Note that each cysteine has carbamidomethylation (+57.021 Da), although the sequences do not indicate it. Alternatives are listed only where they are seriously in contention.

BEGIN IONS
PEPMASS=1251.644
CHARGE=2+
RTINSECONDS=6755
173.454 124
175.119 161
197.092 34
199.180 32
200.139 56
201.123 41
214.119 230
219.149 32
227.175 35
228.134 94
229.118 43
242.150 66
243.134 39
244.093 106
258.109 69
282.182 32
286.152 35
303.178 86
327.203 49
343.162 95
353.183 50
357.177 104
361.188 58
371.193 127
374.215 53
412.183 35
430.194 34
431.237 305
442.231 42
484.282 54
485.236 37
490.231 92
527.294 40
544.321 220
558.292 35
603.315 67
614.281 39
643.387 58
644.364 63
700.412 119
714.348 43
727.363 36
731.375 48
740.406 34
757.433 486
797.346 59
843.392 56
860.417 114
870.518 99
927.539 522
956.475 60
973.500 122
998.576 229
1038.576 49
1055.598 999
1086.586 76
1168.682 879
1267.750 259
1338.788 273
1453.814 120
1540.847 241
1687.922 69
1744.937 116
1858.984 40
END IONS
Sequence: VNLDSNNGFSDAVLGAGIGGVLGAQR picked at isotope +1
P(correct): 0.85
Mods: none | Theoretical neutral mass: 2500.2670 Da | Intensity explained: 78% | Cleavages seen: 23 of 25 | Measured neutral mass: 2501.273 Da (M+1 peak) | Residues the ladder does not order: V1-N2, S5-N6
Peak assignments: y12 = 1055.60, y13 = 1168.68, y10 = 927.54, y8 = 757.43, y4 = 431.24, y15 = 1338.79, y14 = 1267.75, y17 = 1540.85, b2 = 214.12, y11 = 998.58, y5 = 544.32, y1 = 175.12, y16 = 1453.81, y7 = 700.41, y19 = 1744.94, y9 = 870.52, int NLD = 343.16, int NL = 228.13, y2 = 303.18, y18 = 1687.92, int LGA = 242.15, b8-NH3 = 797.35, y6 = 643.39, int NL-CO = 200.14, y3 = 374.22, b3 = 327.20, y12-NH3 = 1038.58, int LD = 229.12, b4 = 442.23, int LD-CO = 201.12, y20 = 1858.98, y5-NH3 = 527.29, y2-NH3 = 286.15, int NLDS = 430.19, y8-NH3 = 740.41, b2-NH3 = 197.09

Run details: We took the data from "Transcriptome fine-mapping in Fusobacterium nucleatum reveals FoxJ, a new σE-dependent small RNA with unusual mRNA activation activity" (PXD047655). Species: Fusobacterium nucleatum subsp. nucleatum ATCC 23726. Experimental condition: strain: ATCC 23726; material: cells; genome: NZ_CP028109.1. For digestion, trypsin was used. The mass spectrometer used was Orbitrap Fusion, with HCD as the fragmentation method.